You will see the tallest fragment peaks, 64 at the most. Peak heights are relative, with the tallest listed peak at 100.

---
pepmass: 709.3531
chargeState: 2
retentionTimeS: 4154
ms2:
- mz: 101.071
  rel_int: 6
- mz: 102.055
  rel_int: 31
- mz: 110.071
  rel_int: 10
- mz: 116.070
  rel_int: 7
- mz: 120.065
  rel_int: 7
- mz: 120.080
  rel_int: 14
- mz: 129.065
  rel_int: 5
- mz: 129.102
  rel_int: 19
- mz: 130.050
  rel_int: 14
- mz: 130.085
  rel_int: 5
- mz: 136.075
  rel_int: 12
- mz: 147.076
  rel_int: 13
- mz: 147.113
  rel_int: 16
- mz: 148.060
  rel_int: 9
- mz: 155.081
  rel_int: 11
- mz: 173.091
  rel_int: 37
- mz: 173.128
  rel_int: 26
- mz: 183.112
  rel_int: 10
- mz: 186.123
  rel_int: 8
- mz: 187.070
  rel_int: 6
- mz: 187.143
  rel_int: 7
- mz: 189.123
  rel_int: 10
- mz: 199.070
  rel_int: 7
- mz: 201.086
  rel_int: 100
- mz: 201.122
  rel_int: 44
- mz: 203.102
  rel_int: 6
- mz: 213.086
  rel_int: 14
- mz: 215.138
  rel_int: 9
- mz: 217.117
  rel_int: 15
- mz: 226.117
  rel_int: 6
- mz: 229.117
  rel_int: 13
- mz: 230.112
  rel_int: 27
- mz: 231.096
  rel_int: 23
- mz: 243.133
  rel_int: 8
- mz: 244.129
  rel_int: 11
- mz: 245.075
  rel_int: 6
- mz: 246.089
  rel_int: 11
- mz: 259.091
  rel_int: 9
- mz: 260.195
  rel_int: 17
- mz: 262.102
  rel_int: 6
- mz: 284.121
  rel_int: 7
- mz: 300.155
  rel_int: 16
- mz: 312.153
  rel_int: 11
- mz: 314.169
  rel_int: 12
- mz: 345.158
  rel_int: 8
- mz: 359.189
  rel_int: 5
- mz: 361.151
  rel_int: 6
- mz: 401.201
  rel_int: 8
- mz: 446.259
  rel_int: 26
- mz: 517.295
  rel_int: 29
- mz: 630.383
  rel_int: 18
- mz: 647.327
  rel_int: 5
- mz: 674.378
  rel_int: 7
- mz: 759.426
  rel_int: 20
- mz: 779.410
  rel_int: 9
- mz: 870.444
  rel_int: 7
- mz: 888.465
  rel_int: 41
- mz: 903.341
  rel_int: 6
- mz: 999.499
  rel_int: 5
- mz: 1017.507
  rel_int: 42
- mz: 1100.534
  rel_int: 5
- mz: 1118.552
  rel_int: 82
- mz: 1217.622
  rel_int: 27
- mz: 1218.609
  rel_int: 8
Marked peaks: 147.113: y1+ | 260.195: y2+ | 446.259: y4+ | 517.295: y5+ | 630.383: y6+ | 759.426: y7+ | 888.465: y8+ | 1017.507: y9+ | 1118.552: y10+ | 1217.622: y11+ | 201.086: b2+ | 300.155: b3+ | 401.201: b4+ | 129.102: y1-H2O+ | 130.085: y1-NH3+ | 870.444: y8-H2O+ | 999.499: y9-H2O+ | 1100.534: y10-H2O+ | 173.091: a2+ | 101.071: internal AG-CO | 129.065: internal AG | 173.128: internal VT-CO | 183.112: internal VT-H2O | 187.070: internal GE | 201.122: internal VT | 203.102: internal TE-CO | 213.086: internal TE-H2O | 215.138: internal EI-CO | 229.117: internal EV | 231.096: internal TE | 243.133: internal EI | 259.091: internal EE | 314.169: internal EIA | 102.055: imm. E
Likeliest peptide: AEVTEEEIAGELK - very strong, 99%
Chemical formula: C60H100N14O25
Bond coverage: 10 of 12
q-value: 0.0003
Taxon: Blautia producta
Order not fixed by the main ion series: A1-E2, G10-E11

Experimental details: The sample was prepared from Blautia producta ATCC 27340 = DSM 2950. Experimental condition: strain: DSM 2950; genome: CP039126; material: cells; time: exponential phase; medium: YCFA; extract: low-molecular-weight fraction, basic depletion (ACN/TEAB). Digestion was done with trypsin. These are HCD spectra.